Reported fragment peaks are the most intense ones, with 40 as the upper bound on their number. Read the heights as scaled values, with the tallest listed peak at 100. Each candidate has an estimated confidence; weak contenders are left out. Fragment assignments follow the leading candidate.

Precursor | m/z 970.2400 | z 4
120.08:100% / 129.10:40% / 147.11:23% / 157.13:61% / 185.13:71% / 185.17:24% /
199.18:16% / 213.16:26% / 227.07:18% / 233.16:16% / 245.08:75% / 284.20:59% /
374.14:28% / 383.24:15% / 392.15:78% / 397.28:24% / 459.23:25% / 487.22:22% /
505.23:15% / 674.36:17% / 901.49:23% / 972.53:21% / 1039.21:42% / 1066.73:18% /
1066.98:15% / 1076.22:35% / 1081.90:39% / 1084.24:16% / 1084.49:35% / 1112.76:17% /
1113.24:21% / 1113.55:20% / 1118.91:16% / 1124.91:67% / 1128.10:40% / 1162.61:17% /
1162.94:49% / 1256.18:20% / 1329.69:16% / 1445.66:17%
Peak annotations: 147.11 is y1 +K, 674.36 is y5, 901.49 is y7 +NI, 972.53 is y8 +A, 1128.10 is y20(2+), 1256.18 is y23(2+) +GAK, 1329.69 is y24(2+) +F, 1039.21 is y28(3+), 1081.90 is y29(3+) +Q, 1124.91 is y30(3+) +E, 1162.61 is y31(3+) +L, 245.08 is b2 +ED, 392.15 is b3 +F, 505.23 is b4 +L, 129.10 is y1-18, 227.07 is b2-18, 374.14 is b3-18, 487.22 is b4-18, 157.13 is internal LA-28, 185.13 is internal LA, 120.08 is imm(F), 1162.94 is y31(3+) iso1
Leading candidate: EDFLEQSEQLFGAKPVSLTGKQEDDLANINQWVK isolated at M+1
Reliability: probable
Mods: none | Calculated mass: 3875.9218 Da | Explained intensity: 68% | Bond coverage: 12 of 33 | Source protein: Alpha-2-antiplasmin (SERPINF2, P08697) | Taxon: Homo sapiens | Neutral mass: 3876.931 Da (M+1 peak) | Order not shown by the fragments: E1-D2, S7-L10, G12-K14, P15-L26, N28-I29, N30-V33

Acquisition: The sample analysed here came from Homo sapiens. The proteins were cleaved with trypsin. Peptide fragmentation: HCD.